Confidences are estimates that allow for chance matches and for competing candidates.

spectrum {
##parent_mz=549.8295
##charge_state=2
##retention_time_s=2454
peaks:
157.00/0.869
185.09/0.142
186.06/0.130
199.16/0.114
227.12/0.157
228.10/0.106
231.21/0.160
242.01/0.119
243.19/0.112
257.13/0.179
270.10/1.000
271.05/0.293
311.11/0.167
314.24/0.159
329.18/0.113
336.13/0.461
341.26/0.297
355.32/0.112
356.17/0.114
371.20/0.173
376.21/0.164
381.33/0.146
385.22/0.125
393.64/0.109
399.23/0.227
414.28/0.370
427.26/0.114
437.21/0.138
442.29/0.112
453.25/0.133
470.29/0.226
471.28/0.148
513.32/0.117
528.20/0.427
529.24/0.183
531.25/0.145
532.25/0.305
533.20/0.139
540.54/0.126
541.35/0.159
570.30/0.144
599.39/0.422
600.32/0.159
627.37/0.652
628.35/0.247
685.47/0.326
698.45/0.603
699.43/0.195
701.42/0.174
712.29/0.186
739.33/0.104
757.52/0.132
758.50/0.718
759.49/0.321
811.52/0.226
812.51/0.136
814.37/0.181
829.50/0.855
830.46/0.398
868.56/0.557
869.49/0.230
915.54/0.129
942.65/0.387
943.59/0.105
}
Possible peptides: {"(carb)-ILAGGGKVEVI": "70%"}
Peak assignments: 270.10 -> b2; 157.00 -> b1; 829.50 -> y9; 758.50 -> y8; 868.56 -> b9; 830.46 -> y9 isotope; 942.65 -> y10; 759.49 -> y8 isotope; 341.26 -> b3; 869.49 -> b9 isotope; 811.52 -> y9-H2O; 701.42 -> y7; 231.21 -> y2; 437.21 -> b5-H2O; 943.59 -> y10 isotope

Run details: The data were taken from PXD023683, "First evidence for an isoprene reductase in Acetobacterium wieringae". Pooled cell aggregates bead-beaten, 30 kDa filter washed, FASP with DTT/iodoacetamide and trypsin; nanoLC C18 30 min gradient, Orbitrap Fusion Lumos positive ESI data-dependent acquisition, label-free. Proteolytic enzyme: trypsin. Run on Orbitrap Fusion Lumos, fragmented with HCD. Expect fragment mass errors of up to 0.5 m/z.